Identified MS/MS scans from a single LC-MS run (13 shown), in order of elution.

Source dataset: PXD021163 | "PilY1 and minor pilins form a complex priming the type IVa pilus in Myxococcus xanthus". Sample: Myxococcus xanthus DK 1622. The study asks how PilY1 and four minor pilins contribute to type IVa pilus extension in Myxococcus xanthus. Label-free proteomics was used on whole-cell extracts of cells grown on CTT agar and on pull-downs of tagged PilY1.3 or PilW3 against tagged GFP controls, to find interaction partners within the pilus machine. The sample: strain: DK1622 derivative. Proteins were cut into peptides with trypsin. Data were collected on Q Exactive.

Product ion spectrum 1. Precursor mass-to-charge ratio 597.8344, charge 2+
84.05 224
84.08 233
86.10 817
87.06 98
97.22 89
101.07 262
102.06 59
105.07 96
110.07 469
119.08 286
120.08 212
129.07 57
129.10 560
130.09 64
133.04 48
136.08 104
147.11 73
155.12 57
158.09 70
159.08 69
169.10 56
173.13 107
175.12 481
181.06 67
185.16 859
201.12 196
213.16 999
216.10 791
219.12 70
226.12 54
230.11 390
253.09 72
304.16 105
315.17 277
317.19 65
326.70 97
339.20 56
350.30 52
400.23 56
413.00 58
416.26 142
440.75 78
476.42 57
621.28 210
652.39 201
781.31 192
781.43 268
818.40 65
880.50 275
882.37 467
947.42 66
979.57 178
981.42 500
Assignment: SQVVEHVVAAR
How sure: near certain, 99%
Share of listed intensity explained: 34% | From protein: Phenolphthiocerol/phthiocerol polyketide synthase subunit E (MXAN_4001, Q1D592) | Position in protein: 519-529 | Species: Myxococcus xanthus
Labelled peaks:
m/z 84.05: immonium E-H2O
m/z 101.07: immonium Q
m/z 102.06: immonium E
m/z 110.07: immonium H
m/z 158.09: y1-NH3
m/z 175.12: y1
m/z 216.10: b2
m/z 315.17: b3
m/z 317.19: y3
m/z 326.70: y6^2
m/z 416.26: y4
m/z 440.75: y8^2
m/z 652.39: y6
m/z 781.43: y7
m/z 880.50: y8
m/z 979.57: y9

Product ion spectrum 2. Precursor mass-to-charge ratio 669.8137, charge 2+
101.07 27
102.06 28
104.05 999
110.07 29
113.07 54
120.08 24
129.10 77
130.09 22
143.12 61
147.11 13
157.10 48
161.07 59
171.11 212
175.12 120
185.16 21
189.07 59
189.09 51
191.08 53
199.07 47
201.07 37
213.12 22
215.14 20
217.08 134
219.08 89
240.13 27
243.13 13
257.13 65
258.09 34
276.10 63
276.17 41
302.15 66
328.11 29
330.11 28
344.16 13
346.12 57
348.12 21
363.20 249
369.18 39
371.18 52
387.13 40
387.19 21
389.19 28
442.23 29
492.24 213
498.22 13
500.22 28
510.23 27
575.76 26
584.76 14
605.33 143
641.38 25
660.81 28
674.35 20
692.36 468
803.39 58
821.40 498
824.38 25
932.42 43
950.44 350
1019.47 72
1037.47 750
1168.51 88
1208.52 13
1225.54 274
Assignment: LGMSEESLESTR
How sure: near certain, 99%
Share of listed intensity explained: 90% | From protein: Transcriptional regulator, LuxR family (MXAN_6889, Q1CX69) | Position in protein: 134-145 | Species: Myxococcus xanthus
Labelled peaks:
m/z 102.06: immonium E
m/z 104.05: immonium M
m/z 143.12: a2
m/z 161.07: int. GM-CO
m/z 171.11: b2
m/z 175.12: y1
m/z 189.07: int. GM
m/z 189.09: int. ST
m/z 191.08: int. MS-CO
m/z 199.07: int. SE-H2O
m/z 201.07: int. MS-H2O
m/z 215.14: int. LE-CO
m/z 217.08: int. SE
m/z 219.08: int. MS
m/z 243.13: int. LE
m/z 258.09: int. GMS-H2O
m/z 276.10: int. GMS
m/z 276.17: y2
m/z 302.15: b3
m/z 328.11: int. SEE-H2O
m/z 330.11: int. MSE-H2O
m/z 346.12: int. SEE
m/z 348.12: int. MSE
m/z 363.20: y3
m/z 371.18: b4-H2O
m/z 389.19: b4
m/z 492.24: y4
m/z 500.22: b5-H2O
m/z 510.23: y9-H2O^2
m/z 575.76: y10-H2O^2
m/z 584.76: y10^2
m/z 605.33: y5
m/z 660.81: precursor-H2O^2
m/z 674.35: y6-H2O
m/z 692.36: y6
m/z 803.39: y7-H2O
m/z 821.40: y7
m/z 932.42: y8-H2O
m/z 950.44: y8
m/z 1019.47: y9-H2O
m/z 1037.47: y9
m/z 1168.51: y10
m/z 1225.54: y11

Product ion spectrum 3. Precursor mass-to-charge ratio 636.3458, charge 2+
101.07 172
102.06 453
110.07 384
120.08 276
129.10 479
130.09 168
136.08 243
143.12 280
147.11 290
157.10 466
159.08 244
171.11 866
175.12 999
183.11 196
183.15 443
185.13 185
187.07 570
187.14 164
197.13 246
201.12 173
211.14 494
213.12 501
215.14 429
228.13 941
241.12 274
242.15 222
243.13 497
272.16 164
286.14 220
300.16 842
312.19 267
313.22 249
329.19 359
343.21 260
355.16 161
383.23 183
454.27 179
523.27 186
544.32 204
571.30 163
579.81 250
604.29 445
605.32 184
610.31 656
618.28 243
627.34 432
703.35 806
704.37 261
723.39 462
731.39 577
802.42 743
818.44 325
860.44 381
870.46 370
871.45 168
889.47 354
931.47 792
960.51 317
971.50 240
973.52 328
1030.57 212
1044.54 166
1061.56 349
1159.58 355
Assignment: VGALEVVC[Carbamidomethyl]TPAR
How sure: near certain, 99%
Share of listed intensity explained: 29% | From protein: Metallo-beta-lactamase domain-containing protein (MXAN_6257, Q1CYY7) | Position in protein: 217-228 | Species: Myxococcus xanthus
Labelled peaks:
m/z 102.06: immonium E
m/z 129.10: a2
m/z 157.10: b2
m/z 175.12: y1
m/z 228.13: b3
m/z 242.15: int. GAL
m/z 343.21: y3
m/z 604.29: y5
m/z 703.35: y6
m/z 802.42: y7
m/z 931.47: y8
m/z 1044.54: y9
Probable second peptide in the scan: IGELEGEVEAVK [z=2] - y1 147.11, b2 171.11, b3 300.16, y7 731.39, y8 860.44, y9 973.52, y11 1159.58

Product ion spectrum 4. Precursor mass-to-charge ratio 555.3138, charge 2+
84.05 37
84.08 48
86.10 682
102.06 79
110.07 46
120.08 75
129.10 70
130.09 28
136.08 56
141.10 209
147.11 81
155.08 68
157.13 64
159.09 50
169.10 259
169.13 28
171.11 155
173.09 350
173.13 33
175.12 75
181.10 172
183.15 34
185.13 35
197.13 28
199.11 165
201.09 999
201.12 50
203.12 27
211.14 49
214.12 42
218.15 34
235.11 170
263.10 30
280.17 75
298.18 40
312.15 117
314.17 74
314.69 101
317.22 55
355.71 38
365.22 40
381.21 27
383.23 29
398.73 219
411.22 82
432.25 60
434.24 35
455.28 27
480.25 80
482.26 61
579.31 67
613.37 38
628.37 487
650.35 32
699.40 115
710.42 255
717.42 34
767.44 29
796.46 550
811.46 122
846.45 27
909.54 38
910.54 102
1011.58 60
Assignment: AELPAPVDVAK
How sure: near certain, 99%
Share of listed intensity explained: 72% | From protein: Peptidase, M16B family member (MXAN_7497, Q1CVH3) | Position in protein: 481-491 | Species: Myxococcus xanthus
Labelled peaks:
m/z 84.05: immonium E-H2O
m/z 84.08: immonium K-NH3
m/z 86.10: immonium L/I
m/z 102.06: immonium E
m/z 129.10: y1-H2O
m/z 130.09: y1-NH3
m/z 141.10: int. PA-CO
m/z 147.11: y1
m/z 169.10: int. PA
m/z 169.13: int. PV-CO
m/z 171.11: int. VA
m/z 173.09: a2
m/z 183.15: int. LP-CO
m/z 197.13: int. PV
m/z 201.09: b2
m/z 201.12: y2-NH3
m/z 211.14: int. LP
m/z 218.15: y2
m/z 312.15: int. PVD
m/z 314.17: b3
m/z 314.69: y6^2
m/z 317.22: y3
m/z 365.22: int. PAPV
m/z 398.73: y8^2
m/z 411.22: b4
m/z 432.25: y4
m/z 455.28: y9^2
m/z 480.25: int. PAPVD
m/z 482.26: b5
m/z 579.31: b6
m/z 628.37: y6
m/z 699.40: y7
m/z 796.46: y8
m/z 909.54: y9

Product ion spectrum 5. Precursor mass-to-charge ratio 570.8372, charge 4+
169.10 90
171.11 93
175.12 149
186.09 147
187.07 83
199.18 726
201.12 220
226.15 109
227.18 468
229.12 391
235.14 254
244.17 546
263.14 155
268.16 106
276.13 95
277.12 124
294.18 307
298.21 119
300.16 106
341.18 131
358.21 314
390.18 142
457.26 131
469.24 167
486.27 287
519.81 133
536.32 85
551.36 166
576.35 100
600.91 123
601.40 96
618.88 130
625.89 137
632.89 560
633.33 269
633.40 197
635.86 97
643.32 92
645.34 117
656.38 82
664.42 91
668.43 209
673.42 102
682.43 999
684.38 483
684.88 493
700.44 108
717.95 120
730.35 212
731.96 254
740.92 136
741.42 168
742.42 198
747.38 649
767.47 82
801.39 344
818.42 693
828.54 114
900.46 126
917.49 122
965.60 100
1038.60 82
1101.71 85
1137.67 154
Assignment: LLATHKPKLVYVVANFQNPK
How sure: near certain, 99%
Share of listed intensity explained: 62% | From protein: Aminotransferase, class I and II family protein (MXAN_0212, Q1DFS9) | Position in protein: 170-189 | Species: Myxococcus xanthus
Labelled peaks:
m/z 171.11: int. VA
m/z 186.09: int. AN
m/z 199.18: a2
m/z 226.15: y2-H2O
m/z 227.18: b2
m/z 235.14: int. VY-CO
m/z 244.17: y2
m/z 263.14: int. VY
m/z 276.13: int. FQ
m/z 298.21: b3
m/z 341.18: y3-NH3
m/z 358.21: y3
m/z 390.18: int. NFQ
m/z 469.24: y4-NH3
m/z 486.27: y4
m/z 536.32: b5
m/z 551.36: b10^2
m/z 632.89: b11^2
m/z 633.33: y5
m/z 664.42: b6
m/z 673.42: b12-H2O^2
m/z 682.43: b12^2
m/z 700.44: int. PKLVYV
m/z 730.35: y6-NH3
m/z 731.96: b13^2
m/z 747.38: y6
m/z 801.39: y7-NH3
m/z 818.42: y7
m/z 900.46: y8-NH3
m/z 917.49: y8
m/z 1101.71: b10

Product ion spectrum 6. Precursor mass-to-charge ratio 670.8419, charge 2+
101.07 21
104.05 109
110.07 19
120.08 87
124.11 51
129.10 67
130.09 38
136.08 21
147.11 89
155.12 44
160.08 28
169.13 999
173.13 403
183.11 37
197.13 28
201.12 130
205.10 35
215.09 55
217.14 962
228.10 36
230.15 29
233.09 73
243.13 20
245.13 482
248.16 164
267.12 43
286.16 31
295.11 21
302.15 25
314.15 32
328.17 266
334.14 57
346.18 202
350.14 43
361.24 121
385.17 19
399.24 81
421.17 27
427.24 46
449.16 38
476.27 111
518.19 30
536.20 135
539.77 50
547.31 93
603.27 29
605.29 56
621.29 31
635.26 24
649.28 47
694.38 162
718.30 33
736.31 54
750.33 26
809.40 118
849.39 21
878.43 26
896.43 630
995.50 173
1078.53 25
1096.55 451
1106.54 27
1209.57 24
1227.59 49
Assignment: LMTVSDFADITK
How sure: near certain, 99%
Share of listed intensity explained: 73% | From protein: Large ribosomal subunit protein uL2 (rplB, Q1D772) | Position in protein: 15-26 | Species: Myxococcus xanthus
Labelled peaks:
m/z 104.05: immonium M
m/z 120.08: immonium F
m/z 129.10: y1-H2O
m/z 130.09: y1-NH3
m/z 147.11: y1
m/z 173.13: int. TV-CO
m/z 183.11: int. TV-H2O
m/z 201.12: int. TV
m/z 205.10: int. MT-CO
m/z 215.09: int. MT-H2O
m/z 217.14: a2
m/z 230.15: y2-H2O
m/z 233.09: int. MT
m/z 245.13: b2
m/z 248.16: y2
m/z 328.17: b3-H2O
m/z 334.14: int. DFA
m/z 346.18: b3
m/z 350.14: int. SDF
m/z 361.24: y3
m/z 427.24: b4-H2O
m/z 449.16: int. DFAD
m/z 476.27: y4
m/z 539.77: y10-H2O^2
m/z 547.31: y5
m/z 605.29: y11-H2O^2
m/z 694.38: y6
m/z 809.40: y7
m/z 878.43: y8-H2O
m/z 896.43: y8
m/z 995.50: y9
m/z 1096.55: y10
m/z 1209.57: y11-H2O
m/z 1227.59: y11

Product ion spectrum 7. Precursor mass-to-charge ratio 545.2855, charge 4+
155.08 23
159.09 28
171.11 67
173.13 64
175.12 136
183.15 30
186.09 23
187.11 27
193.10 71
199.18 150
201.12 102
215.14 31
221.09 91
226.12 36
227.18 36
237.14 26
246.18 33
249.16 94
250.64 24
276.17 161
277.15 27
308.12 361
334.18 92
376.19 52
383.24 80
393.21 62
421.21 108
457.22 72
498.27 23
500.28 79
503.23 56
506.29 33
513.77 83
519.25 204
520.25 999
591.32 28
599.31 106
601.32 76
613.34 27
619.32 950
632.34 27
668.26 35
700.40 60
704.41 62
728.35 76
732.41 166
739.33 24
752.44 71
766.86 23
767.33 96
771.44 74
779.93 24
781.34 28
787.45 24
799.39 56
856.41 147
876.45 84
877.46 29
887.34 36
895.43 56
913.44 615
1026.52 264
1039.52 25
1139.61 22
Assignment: RFTDVISGYLLGGAETDHVK
How sure: near certain, 99%
Share of listed intensity explained: 77% | From protein: DUF481 domain-containing protein (MXAN_6090, Q1CZE8) | Position in protein: 170-189 | Species: Myxococcus xanthus
Labelled peaks:
m/z 171.11: int. LG
m/z 173.13: int. IS-CO
m/z 186.09: int. GGA
m/z 193.10: int. GY-CO
m/z 199.18: int. LL-CO
m/z 201.12: int. IS
m/z 221.09: int. GY
m/z 227.18: int. LL
m/z 237.14: int. HV
m/z 246.18: y2
m/z 249.16: int. YL-CO
m/z 277.15: int. YL
m/z 308.12: int. SGY
m/z 334.18: int. GYL
m/z 383.24: y3
m/z 421.21: int. ISGY
m/z 457.22: y9^2
m/z 498.27: y4
m/z 503.23: b4-NH3
m/z 513.77: y10^2
m/z 520.25: b4
m/z 599.31: y5
m/z 619.32: b5
m/z 704.41: a6
m/z 728.35: y6
m/z 732.41: b6
m/z 799.39: y7
m/z 856.41: y8
m/z 876.45: b8
m/z 895.43: y9-H2O
m/z 913.44: y9
m/z 1026.52: y10
m/z 1039.52: b9
m/z 1139.61: y11

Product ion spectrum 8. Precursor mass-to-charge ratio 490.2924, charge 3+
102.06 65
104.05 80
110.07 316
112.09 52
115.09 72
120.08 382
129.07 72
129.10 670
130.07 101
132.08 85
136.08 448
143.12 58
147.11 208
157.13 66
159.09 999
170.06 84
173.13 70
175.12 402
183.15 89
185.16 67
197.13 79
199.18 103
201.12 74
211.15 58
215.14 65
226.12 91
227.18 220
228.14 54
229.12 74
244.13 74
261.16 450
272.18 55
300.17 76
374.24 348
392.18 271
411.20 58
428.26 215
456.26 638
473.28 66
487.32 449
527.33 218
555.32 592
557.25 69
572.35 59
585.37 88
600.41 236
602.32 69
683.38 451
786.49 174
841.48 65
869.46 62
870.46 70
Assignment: REGLVQWLLLNK
How sure: near certain, 99%
Share of listed intensity explained: 64% | From protein: Alpha-2-macroglobulin (MXAN_2974, Q1D840) | Position in protein: 1751-1762 | Species: Myxococcus xanthus
Labelled peaks:
m/z 102.06: immonium E
m/z 112.09: immonium R-NH3
m/z 129.10: y1-H2O
m/z 147.11: y1
m/z 159.09: immonium W
m/z 199.18: int. LL-CO
m/z 227.18: int. LL
m/z 228.14: int. VQ
m/z 244.13: y2-NH3
m/z 261.16: y2
m/z 272.18: int. WL-CO
m/z 300.17: int. WL
m/z 374.24: y3
m/z 428.26: a4
m/z 456.26: b4
m/z 487.32: y4
m/z 527.33: a5
m/z 555.32: b5
m/z 600.41: y5
m/z 683.38: b6
m/z 786.49: y6
m/z 869.46: b7

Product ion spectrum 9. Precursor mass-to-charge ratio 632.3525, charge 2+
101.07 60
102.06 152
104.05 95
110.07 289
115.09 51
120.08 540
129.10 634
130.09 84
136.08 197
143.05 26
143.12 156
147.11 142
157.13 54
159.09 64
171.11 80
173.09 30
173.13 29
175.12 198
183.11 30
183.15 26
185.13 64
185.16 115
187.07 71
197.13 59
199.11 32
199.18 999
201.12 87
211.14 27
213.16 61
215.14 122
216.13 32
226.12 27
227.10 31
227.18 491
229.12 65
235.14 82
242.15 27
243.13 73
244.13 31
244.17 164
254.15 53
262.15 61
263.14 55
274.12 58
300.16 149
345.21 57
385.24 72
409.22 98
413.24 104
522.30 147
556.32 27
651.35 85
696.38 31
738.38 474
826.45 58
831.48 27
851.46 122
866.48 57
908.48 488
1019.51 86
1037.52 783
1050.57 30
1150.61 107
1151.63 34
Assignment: ILEGISELFSR
How sure: near certain, 99%
Share of listed intensity explained: 65% | From protein: DNA repair protein (MXAN_3572, Q1D6G1) | Position in protein: 666-676 | Species: Myxococcus xanthus
Labelled peaks:
m/z 102.06: immonium E
m/z 120.08: immonium F
m/z 143.12: int. GI-CO
m/z 171.11: int. GI
m/z 173.13: int. IS-CO
m/z 175.12: y1
m/z 183.11: int. IS-H2O
m/z 187.07: int. EG
m/z 199.18: a2
m/z 201.12: int. IS
m/z 215.14: int. LE-CO
m/z 227.18: b2
m/z 243.13: int. LE
m/z 262.15: y2
m/z 300.16: int. LEG
m/z 385.24: a4
m/z 409.22: y3
m/z 413.24: b4
m/z 522.30: y4
m/z 651.35: y5
m/z 738.38: y6
m/z 851.46: y7
m/z 908.48: y8
m/z 1019.51: y9-H2O
m/z 1037.52: y9
m/z 1150.61: y10

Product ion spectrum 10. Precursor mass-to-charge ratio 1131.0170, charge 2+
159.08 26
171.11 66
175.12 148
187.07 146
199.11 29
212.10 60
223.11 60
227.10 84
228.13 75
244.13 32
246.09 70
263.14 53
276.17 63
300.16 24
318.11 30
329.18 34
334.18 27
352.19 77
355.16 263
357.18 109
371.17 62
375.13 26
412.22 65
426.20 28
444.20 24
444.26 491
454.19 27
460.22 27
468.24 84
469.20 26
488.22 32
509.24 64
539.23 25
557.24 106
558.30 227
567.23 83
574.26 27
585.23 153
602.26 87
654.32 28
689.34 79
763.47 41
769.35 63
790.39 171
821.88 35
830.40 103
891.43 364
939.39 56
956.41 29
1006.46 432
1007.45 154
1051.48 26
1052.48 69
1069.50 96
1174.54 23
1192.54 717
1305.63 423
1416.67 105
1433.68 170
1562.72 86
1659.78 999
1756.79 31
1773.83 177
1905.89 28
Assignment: GLGEMNPEQLWDTTMNPATR
How sure: near certain, 99%
Share of listed intensity explained: 87% | From protein: DNA gyrase subunit B (gyrB, O33367) | Position in protein: 752-771 | Species: Myxococcus xanthus
Labelled peaks:
m/z 159.08: int. GE-CO
m/z 171.11: b2
m/z 175.12: y1
m/z 187.07: int. GE
m/z 199.11: int. PE-CO
m/z 212.10: int. NP
m/z 227.10: int. PE
m/z 228.13: b3
m/z 246.09: int. MN
m/z 276.17: y2
m/z 300.16: int. LGE
m/z 318.11: int. GEM
m/z 329.18: a4
m/z 355.16: int. PEQ
m/z 357.18: b4
m/z 375.13: int. EMN
m/z 444.26: y4
m/z 460.22: a5
m/z 468.24: int. PEQL
m/z 469.20: int. NPEQ
m/z 488.22: b5
m/z 558.30: y5
m/z 574.26: a6
m/z 585.23: b6-NH3
m/z 602.26: b6
m/z 654.32: int. PEQLW
m/z 689.34: y6
m/z 769.35: int. PEQLWD
m/z 790.39: y7
m/z 821.88: y14-NH3^2
m/z 830.40: y14^2
m/z 891.43: y8
m/z 939.39: b9-NH3
m/z 956.41: b9
m/z 1006.46: y9
m/z 1051.48: b10-H2O
m/z 1052.48: b10-NH3
m/z 1069.50: b10
m/z 1174.54: y10-H2O
m/z 1192.54: y10
m/z 1305.63: y11
m/z 1416.67: y12-NH3
m/z 1433.68: y12
m/z 1562.72: y13
m/z 1659.78: y14
m/z 1756.79: y15-NH3
m/z 1773.83: y15

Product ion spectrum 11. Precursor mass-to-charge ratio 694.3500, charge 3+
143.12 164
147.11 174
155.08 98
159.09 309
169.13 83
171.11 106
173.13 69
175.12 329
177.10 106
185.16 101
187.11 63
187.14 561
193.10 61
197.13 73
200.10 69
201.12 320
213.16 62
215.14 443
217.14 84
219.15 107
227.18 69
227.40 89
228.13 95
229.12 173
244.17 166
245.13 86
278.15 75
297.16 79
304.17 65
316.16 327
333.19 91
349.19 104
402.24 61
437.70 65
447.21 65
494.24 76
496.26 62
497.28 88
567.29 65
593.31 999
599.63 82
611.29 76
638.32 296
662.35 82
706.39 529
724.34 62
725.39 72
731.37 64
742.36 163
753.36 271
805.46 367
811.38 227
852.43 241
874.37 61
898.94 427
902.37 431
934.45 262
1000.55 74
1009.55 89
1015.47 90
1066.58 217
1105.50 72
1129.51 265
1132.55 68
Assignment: IGFHTDAC[Carbamidomethyl]LGGFVLPFAMK
How sure: near certain, 99%
Share of listed intensity explained: 42% | From protein: Sphingosine-1-phosphate lyase (MXAN_2880, Q1D8D2) | Position in protein: 270-288 | Species: Myxococcus xanthus
Labelled peaks:
m/z 143.12: a2
m/z 147.11: y1
m/z 171.11: b2
m/z 228.13: int. LGG
m/z 278.15: y2
m/z 297.16: y5^2
m/z 304.17: int. GFV
m/z 316.16: int. PFA
m/z 349.19: y3
m/z 447.21: int. PFAM
m/z 496.26: y4
m/z 593.31: y5
m/z 706.39: y6
m/z 724.34: b7-H2O
m/z 742.36: b7
m/z 805.46: y7
m/z 902.37: b8
m/z 1009.55: y9
m/z 1015.47: b9
m/z 1066.58: y10
m/z 1129.51: b11

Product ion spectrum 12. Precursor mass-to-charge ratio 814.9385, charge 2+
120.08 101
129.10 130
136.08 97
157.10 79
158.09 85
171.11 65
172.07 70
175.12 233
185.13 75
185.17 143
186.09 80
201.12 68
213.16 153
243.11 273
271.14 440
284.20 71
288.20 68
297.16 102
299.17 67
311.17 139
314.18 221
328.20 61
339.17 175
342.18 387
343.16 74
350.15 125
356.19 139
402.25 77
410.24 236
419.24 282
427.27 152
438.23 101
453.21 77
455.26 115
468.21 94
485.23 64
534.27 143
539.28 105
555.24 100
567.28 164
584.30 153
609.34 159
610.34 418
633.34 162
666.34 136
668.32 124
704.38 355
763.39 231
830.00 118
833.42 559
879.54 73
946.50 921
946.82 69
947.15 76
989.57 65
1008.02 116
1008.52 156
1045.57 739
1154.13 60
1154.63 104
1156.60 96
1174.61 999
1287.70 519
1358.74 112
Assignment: VGNALEVIEAVDMLR
How sure: near certain, 99%
Share of listed intensity explained: 70% | From protein: thymidine phosphorylase (pdp, Q1D0H5) | Position in protein: 247-261 | Species: Myxococcus xanthus
Labelled peaks:
m/z 129.10: a2
m/z 157.10: b2
m/z 158.09: y1-NH3
m/z 171.11: int. AV
m/z 172.07: int. GN
m/z 175.12: y1
m/z 185.13: int. AL
m/z 185.17: int. VI-CO
m/z 186.09: int. NA
m/z 213.16: int. VI
m/z 243.11: int. GNA
m/z 271.14: b3
m/z 288.20: y2
m/z 299.17: int. NAL
m/z 314.18: a4
m/z 342.18: b4
m/z 356.19: int. GNAL
m/z 419.24: y3
m/z 427.27: a5
m/z 438.23: b5-NH3
m/z 455.26: b5
m/z 534.27: y4
m/z 567.28: b6-NH3
m/z 584.30: b6
m/z 633.34: y5
m/z 666.34: b7-NH3
m/z 704.38: y6
m/z 833.42: y7
m/z 946.50: y8
m/z 1045.57: y9
m/z 1156.60: y10-H2O
m/z 1174.61: y10
m/z 1287.70: y11
m/z 1358.74: y12

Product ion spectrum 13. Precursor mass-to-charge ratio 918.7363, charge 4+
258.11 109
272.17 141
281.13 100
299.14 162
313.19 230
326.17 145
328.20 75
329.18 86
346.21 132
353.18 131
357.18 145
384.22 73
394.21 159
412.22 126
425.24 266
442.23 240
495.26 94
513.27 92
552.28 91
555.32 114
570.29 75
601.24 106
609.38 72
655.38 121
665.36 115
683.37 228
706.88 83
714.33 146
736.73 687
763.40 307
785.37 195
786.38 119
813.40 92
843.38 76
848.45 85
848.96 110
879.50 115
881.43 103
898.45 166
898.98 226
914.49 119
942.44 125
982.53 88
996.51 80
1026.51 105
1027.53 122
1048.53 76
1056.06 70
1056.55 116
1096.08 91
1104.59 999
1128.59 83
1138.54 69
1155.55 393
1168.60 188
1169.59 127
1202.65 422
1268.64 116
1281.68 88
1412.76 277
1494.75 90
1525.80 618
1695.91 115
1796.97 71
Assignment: NVVEIDDLQEIPVPGGSITGLPFLGEHSDLAIQAK
How sure: near certain, 99%
Share of listed intensity explained: 68% | From protein: Antibiotic biosynthesis protein (MXAN_3488, Q1D6P0) | Position in protein: 348-382 | Species: Myxococcus xanthus
Labelled peaks:
m/z 258.11: int. QE
m/z 299.14: int. PGGS
m/z 313.19: b3
m/z 328.20: y3-H2O
m/z 329.18: y3-NH3
m/z 346.21: y3
m/z 357.18: int. DLQ
m/z 384.22: int. AIQA
m/z 412.22: int. PGGSI
m/z 442.23: b4
m/z 495.26: int. PVPGGS
m/z 513.27: int. PGGSIT
m/z 555.32: b5
m/z 736.73: y22^3
m/z 763.40: y14^2
m/z 785.37: b7
m/z 848.45: y16^2
m/z 848.96: y16^2+i
m/z 881.43: b8-NH3
m/z 898.45: b8
m/z 898.98: y17^2
m/z 914.49: precursor-NH3^4
m/z 982.53: y9
m/z 1026.51: b9
m/z 1056.06: y21^2
m/z 1056.55: y21^2+i
m/z 1096.08: y22-NH3^2
m/z 1104.59: y22^2
m/z 1138.54: b10-NH3
m/z 1155.55: b10
m/z 1168.60: y11
m/z 1202.65: y24^2
m/z 1268.64: b11
m/z 1281.68: y12
m/z 1525.80: y14
m/z 1695.91: y16
m/z 1796.97: y17